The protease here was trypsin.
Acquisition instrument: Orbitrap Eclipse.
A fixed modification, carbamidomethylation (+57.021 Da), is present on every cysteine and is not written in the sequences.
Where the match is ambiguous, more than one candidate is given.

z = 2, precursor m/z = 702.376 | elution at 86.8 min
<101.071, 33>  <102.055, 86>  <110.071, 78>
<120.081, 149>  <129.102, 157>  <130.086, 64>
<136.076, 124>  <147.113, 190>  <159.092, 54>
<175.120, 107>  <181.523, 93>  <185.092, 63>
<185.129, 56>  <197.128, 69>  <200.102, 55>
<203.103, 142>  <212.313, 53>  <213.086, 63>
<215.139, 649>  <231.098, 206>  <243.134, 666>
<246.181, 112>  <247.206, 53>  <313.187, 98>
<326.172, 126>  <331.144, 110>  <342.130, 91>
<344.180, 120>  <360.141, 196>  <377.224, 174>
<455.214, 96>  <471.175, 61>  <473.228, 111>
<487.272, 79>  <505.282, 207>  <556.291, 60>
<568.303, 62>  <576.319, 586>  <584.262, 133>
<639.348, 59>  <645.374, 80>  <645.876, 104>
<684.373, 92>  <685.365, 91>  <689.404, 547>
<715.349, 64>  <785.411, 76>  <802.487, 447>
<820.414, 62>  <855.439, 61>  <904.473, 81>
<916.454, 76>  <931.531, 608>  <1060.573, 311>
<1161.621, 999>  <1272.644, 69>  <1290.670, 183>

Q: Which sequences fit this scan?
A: LETEELLAQMVK, probability 99%

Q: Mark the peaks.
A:
101.07  imm Q
102.06  imm E
129.10  y1-H2O
130.09  y1-NH3
147.11  y1
185.13  int(LA)
200.10  int(AQ)
203.10  int(ET-CO)
213.09  int(ET-H2O)
215.14  a2
231.10  int(ET)
243.13  b2
246.18  y2
313.19  int(LAQ)
326.17  b3-H2O
331.14  int(AQM)
342.13  int(ETE-H2O)
344.18  b3
360.14  int(ETE)
377.22  y3
455.21  b4-H2O
473.23  b4
487.27  y4-H2O
505.28  y4
576.32  y5
584.26  b5-H2O
689.40  y6
715.35  b6
802.49  y7
931.53  y8
1060.57  y9
1161.62  y10
1272.64  y11-H2O
1290.67  y11

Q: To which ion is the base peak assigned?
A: The ion observed at m/z 1161.621 is y10. It represents the last 10 residues (TEELLAQMVK), charge 1+.

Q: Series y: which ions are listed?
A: y1, y2, y3, y4, y5, y6, y7, y8, y9, y10 and y11.